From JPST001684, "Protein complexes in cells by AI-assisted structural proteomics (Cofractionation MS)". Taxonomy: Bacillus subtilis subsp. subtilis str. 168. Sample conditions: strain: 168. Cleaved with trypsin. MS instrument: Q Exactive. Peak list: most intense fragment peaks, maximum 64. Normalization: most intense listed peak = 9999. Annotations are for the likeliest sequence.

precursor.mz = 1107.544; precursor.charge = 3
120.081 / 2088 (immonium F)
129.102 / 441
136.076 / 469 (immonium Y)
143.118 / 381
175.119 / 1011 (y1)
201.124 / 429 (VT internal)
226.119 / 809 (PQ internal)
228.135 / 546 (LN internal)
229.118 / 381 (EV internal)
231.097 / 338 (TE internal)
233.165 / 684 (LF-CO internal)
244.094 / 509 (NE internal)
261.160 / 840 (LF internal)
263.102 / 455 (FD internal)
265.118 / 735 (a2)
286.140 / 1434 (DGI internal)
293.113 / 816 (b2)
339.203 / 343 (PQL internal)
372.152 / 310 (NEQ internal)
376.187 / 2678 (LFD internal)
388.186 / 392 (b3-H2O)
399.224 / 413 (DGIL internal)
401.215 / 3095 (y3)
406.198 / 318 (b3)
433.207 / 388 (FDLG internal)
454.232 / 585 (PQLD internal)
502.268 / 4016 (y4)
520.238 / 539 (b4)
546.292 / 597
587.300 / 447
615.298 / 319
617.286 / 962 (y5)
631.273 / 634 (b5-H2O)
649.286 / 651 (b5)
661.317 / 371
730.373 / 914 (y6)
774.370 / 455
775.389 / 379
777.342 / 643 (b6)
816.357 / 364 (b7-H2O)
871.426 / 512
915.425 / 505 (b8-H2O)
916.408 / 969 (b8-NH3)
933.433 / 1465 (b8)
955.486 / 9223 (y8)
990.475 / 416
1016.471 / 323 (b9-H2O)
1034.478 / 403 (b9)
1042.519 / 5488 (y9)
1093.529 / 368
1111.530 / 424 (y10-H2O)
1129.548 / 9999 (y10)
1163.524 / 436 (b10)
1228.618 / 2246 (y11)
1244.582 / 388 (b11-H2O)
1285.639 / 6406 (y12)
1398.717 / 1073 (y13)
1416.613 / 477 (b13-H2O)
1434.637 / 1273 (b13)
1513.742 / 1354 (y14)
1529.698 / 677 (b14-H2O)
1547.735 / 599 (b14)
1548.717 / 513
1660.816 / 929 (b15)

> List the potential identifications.
EYLNEQGVTEVDGILFDLGVSSPQLDTPER [very high, 99%]

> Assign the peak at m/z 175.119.
Ion y1 is the peak at m/z 175.119: the last residue (R), charge 1+.

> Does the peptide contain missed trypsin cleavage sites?
Missed sites: 0.